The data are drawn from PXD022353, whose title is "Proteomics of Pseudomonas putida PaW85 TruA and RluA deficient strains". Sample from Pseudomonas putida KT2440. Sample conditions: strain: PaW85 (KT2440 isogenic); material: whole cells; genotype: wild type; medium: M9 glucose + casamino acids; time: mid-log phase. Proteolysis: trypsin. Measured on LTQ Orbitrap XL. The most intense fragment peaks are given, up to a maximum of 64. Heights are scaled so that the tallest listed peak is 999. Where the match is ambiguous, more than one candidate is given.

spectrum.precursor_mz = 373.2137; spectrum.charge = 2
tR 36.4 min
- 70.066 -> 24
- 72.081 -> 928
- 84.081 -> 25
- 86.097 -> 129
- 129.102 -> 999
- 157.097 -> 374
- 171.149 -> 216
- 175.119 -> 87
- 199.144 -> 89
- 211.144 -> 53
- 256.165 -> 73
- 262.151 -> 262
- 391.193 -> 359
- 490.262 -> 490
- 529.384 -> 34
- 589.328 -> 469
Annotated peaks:
ion	m/z
Imm-V	72.081
a2	129.102
b2	157.097
internal-VV-CO	171.149
y1	175.119
internal-VV	199.144
b3	256.165
y2	262.151
y3	391.193
y4	490.262
y5	589.328
Sequence: GVVVESR (99%)
PTMs: none; Monoisotopic mass: 744.4130 Da; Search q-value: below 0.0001; From protein: Translation initiation factor IF-2 (infB, Q88DV7); Location: 524-530; Measured neutral mass: 744.413 Da; Order not fixed by the main ion series: G1-V2